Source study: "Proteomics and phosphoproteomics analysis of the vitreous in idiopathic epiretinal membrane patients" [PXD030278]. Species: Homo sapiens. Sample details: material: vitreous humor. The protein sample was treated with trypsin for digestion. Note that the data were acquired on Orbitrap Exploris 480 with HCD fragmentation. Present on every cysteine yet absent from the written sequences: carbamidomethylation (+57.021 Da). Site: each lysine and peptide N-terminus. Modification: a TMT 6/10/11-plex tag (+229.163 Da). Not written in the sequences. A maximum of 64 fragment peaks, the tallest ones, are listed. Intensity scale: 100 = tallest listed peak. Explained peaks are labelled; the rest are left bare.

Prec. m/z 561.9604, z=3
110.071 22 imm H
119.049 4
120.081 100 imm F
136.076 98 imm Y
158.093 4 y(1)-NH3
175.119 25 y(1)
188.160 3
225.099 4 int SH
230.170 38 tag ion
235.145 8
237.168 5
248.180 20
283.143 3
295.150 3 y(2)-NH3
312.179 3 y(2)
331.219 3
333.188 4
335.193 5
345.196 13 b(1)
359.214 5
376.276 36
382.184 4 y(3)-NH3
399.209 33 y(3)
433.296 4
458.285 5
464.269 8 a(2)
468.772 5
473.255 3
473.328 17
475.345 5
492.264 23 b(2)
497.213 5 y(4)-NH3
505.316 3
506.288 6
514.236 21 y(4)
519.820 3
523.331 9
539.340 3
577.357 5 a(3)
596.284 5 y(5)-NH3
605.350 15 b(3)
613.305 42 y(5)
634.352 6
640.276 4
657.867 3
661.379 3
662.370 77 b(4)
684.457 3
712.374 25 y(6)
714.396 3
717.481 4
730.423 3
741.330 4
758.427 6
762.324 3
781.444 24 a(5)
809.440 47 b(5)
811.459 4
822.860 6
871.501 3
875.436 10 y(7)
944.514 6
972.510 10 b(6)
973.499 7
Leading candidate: DFLGFYVVDSHR [confident, 99%]
Monoisotopic mass: 1682.8619 Da
Precursor error: -1.5 ppm
Explained intensity: 74%
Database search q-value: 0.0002
From protein: Inter-alpha-trypsin inhibitor heavy chain H3 (ITIH3, Q06033)
Observed mass: 1682.859 Da